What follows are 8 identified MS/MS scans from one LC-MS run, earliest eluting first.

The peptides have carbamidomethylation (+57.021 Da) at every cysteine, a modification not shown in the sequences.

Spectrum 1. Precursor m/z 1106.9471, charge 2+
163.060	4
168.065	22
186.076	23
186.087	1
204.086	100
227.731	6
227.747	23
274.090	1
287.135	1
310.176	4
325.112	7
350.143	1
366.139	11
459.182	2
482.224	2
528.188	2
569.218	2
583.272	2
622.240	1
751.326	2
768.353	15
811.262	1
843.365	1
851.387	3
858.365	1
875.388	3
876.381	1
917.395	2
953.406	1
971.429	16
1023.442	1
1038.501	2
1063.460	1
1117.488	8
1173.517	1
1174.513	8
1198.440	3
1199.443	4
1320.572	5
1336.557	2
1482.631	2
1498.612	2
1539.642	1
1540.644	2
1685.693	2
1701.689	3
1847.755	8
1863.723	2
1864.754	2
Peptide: N[Glycan:HexNAc4Hex3Fuc1]ATGDYK [0.90]
Fragment annotation: {"ox HexNAc-2H2O": 168.07, "ox HexNAc-H2O": 186.08, "b2": 186.09, "ox HexNAc": 204.09, "b3": 287.14, "y2": 310.18, "ox HexHexNAc": 366.14, "b5": 459.18, "y4": 482.22, "ox Hex2HexNAc": 528.19, "y5": 583.27, "b6": 622.24, "Y0": 768.35, "Y1": 971.43, "Y1+Fuc": 1117.49, "Y2": 1174.51, "Y2+Fuc": 1320.57, "Y3": 1336.56, "Y4": 1498.61}

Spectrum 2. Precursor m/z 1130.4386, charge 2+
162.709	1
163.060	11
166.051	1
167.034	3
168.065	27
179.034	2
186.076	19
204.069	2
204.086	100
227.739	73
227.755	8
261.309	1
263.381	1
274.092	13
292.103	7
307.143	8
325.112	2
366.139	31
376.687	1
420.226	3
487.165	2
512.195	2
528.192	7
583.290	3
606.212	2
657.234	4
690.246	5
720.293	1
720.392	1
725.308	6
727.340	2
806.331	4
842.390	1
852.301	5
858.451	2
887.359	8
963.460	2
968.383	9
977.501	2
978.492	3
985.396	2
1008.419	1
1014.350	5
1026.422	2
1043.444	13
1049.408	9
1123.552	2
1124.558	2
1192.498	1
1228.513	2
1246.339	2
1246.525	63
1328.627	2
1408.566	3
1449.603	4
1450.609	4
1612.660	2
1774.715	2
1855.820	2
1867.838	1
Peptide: SDNGSYICK, glycosylated (about 1216 Da of glycan, composition uncertain) [0.90]
Fragment annotation: {"ox HexNAc-2H2O": 168.07, "ox HexNAc-H2O": 186.08, "ox HexNAc": 204.09, "y2": 307.14, "ox HexHexNAc": 366.14, "y3": 420.23, "ox Hex2HexNAc": 528.19, "y4": 583.29, "b6-H2O": 606.21, "b7-NH3": 720.29, "Y2++": 725.31, "y6": 727.34, "Y3++": 806.33, "Y4++": 887.36, "Y5++": 968.38, "Y0": 1043.44, "Y1": 1246.53, "Y2": 1449.60, "Y2 M+1": 1450.61}

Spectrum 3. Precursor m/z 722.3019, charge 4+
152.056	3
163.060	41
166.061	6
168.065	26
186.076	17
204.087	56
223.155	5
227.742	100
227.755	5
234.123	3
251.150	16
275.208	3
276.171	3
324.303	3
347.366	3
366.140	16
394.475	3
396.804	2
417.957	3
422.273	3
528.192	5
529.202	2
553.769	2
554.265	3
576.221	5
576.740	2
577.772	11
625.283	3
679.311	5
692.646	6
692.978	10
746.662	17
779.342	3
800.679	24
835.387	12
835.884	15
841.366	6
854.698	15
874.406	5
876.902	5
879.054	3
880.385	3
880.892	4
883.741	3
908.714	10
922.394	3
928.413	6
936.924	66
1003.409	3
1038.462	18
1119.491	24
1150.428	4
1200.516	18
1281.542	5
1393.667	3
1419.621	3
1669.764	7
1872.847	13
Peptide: LHNDN[Glycan:HexNAc2Hex5]TTCYEFKK [0.90]
Fragment annotation: {"ox HexNAc-2H2O": 168.07, "ox HexNAc-H2O": 186.08, "ox HexNAc": 204.09, "a2": 223.16, "b2": 251.15, "y2": 275.21, "internal FK": 276.17, "ox HexHexNAc": 366.14, "y3": 422.27, "ox Hex2HexNAc": 528.19, "Y2+++": 692.65, "Y2+++ M+1": 692.98, "Y3+++": 746.66, "Y4+++": 800.68, "Y0++": 835.39, "Y0++ M+1": 835.88, "Y5+++": 854.70, "y6": 874.41, "Y1++": 936.92, "Y2++": 1038.46, "Y3++": 1119.49, "Y4++": 1200.52, "Y5++": 1281.54, "y11": 1419.62, "Y0": 1669.76, "Y1": 1872.85}

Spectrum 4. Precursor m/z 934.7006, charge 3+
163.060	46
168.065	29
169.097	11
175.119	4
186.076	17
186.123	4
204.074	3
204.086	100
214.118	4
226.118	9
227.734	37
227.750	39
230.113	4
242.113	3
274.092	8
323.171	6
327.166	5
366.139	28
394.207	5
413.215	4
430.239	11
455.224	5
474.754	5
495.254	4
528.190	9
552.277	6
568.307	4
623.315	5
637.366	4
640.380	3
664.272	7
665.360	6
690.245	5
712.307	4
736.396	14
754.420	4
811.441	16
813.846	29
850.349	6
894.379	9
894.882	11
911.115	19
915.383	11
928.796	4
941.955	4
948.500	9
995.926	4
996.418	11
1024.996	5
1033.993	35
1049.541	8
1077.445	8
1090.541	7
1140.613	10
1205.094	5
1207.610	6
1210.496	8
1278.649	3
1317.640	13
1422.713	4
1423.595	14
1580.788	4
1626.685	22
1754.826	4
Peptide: N[Glycan:HexNAc2Hex6]VSCLWCNENK [0.90]
Fragment annotation: {"ox HexNAc-2H2O": 168.07, "ox HexNAc-H2O": 186.08, "a2": 186.12, "ox HexNAc": 204.09, "b2": 214.12, "ox HexHexNAc": 366.14, "ox Hex2HexNAc": 528.19, "y5": 664.27, "Y0++": 712.31, "Y1++": 813.85, "y6": 850.35, "Y2++": 915.38, "Y3++": 996.42, "Y4++": 1077.45, "y9": 1210.50, "Y0": 1423.60, "Y1": 1626.69}

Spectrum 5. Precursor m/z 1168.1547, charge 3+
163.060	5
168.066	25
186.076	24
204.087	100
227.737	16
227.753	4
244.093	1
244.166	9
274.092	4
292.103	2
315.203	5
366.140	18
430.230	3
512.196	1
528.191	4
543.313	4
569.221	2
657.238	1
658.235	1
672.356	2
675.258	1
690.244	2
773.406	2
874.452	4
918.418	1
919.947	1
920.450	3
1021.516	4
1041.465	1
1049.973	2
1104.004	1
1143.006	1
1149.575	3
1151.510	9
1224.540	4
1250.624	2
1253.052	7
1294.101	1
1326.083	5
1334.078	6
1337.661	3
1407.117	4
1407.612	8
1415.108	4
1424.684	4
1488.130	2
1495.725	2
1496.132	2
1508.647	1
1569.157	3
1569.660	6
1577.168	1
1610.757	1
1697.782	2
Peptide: GTNESDASSTQFTTEIDAPK plus an N-glycan near 1404 Da; its composition is open [0.90]
Fragment annotation: {"ox HexNAc-2H2O": 168.07, "ox HexNAc-H2O": 186.08, "ox HexNAc": 204.09, "internal NE": 244.09, "y2": 244.17, "y3": 315.20, "ox HexHexNAc": 366.14, "y4": 430.23, "ox HexHexNAcFuc": 512.20, "ox Hex2HexNAc": 528.19, "y5": 543.31, "b7-NH3": 658.24, "y6": 672.36, "b7": 675.26, "y7": 773.41, "y8": 874.45, "y9": 1021.52, "Y0++": 1049.97, "y10": 1149.58, "Y1++": 1151.51, "Y1+Fuc++": 1224.54, "y11": 1250.62, "Y2++": 1253.05, "Y2+Fuc++": 1326.08, "Y3++": 1334.08, "y12": 1337.66, "Y4++": 1415.11, "y13": 1424.68, "y14": 1495.73, "Y5++": 1496.13, "y15": 1610.76, "y16": 1697.78}

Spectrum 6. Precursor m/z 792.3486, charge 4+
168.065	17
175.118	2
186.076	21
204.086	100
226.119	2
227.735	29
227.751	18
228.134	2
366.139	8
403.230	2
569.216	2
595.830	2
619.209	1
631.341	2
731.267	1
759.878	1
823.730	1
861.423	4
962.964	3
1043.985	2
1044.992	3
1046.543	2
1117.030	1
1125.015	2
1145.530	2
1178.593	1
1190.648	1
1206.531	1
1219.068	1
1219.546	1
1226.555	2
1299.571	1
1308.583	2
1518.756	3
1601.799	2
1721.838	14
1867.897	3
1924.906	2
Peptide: VQN[Glycan:HexNAc5Hex3Fuc1]MSQSIEVLDR [0.90]
Fragment annotation: {"ox HexNAc-2H2O": 168.07, "y1": 175.12, "ox HexNAc-H2O": 186.08, "ox HexNAc": 204.09, "b2": 228.13, "ox HexHexNAc": 366.14, "y3": 403.23, "y5": 631.34, "Y0++": 759.88, "Y1++": 861.42, "Y2++": 962.96, "Y3++": 1043.99, "y9": 1046.54, "Y4++": 1125.02, "Y0": 1518.76, "Y1": 1721.84, "Y1+Fuc": 1867.90, "Y2": 1924.91}

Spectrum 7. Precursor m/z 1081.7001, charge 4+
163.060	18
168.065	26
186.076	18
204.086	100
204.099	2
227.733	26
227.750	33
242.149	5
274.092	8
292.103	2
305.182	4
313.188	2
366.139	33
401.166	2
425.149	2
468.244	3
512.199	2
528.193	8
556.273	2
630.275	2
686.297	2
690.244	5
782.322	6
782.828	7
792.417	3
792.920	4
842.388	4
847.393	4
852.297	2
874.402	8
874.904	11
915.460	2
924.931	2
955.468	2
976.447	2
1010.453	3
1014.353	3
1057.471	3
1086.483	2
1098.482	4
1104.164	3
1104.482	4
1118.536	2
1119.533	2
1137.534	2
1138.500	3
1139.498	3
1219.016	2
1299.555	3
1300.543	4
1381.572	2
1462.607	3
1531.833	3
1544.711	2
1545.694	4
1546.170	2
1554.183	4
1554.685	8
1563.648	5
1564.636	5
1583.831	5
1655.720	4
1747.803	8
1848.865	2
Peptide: LQAQDSGFYECYTPSTDTQYLGNYSAK carrying about 1216 Da of N-glycan of unsettled composition [0.90]
Fragment annotation: {"ox HexNAc-2H2O": 168.07, "ox HexNAc-H2O": 186.08, "ox HexNAc": 204.09, "b2": 242.15, "y3": 305.18, "b3": 313.19, "ox HexHexNAc": 366.14, "internal PSTD": 401.17, "internal CYT": 425.15, "y4": 468.24, "ox Hex2HexNAc": 528.19, "b5": 556.27, "internal PSTDTQ": 630.28, "b8": 847.39, "y8": 915.46, "b9": 1010.45, "Y1+++": 1104.16, "b10": 1139.50, "b12": 1462.61, "y14": 1544.71, "Y0++": 1554.18, "Y0++ M+1": 1554.69, "b13": 1563.65, "Y1++": 1655.72}

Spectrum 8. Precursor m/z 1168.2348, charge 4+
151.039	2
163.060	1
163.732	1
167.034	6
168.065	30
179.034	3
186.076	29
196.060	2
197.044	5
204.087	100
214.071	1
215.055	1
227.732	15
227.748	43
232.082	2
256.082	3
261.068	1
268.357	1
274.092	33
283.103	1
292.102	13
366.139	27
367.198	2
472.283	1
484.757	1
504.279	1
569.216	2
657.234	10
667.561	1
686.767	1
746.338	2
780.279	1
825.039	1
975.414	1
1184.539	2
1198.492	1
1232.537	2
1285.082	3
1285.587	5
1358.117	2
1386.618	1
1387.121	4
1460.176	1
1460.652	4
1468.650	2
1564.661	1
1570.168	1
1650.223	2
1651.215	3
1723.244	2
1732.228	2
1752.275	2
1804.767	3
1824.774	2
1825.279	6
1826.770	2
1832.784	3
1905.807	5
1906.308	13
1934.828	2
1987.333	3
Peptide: FKLDWLGN[Glycan:HexNAc6Hex4Fuc1NeuAc1]CSGLNDESYGYK [0.90]
Fragment annotation: {"ox HexNAc-2H2O": 168.07, "ox HexNAc-H2O": 186.08, "ox HexNAc": 204.09, "ox NeuAc-H2O": 274.09, "ox NeuAc": 292.10, "ox HexHexNAc": 366.14, "y3": 367.20, "b4": 504.28, "ox HexHexNAcNeuAc": 657.23, "y6": 746.34, "y8": 975.41, "y11": 1232.54, "Y1++": 1285.08, "Y1++ M+1": 1285.59, "Y1+Fuc++": 1358.12, "Y2++": 1386.62, "Y2++ M+1": 1387.12}

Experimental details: Enzyme: trypsin. Fragmentation: HCD.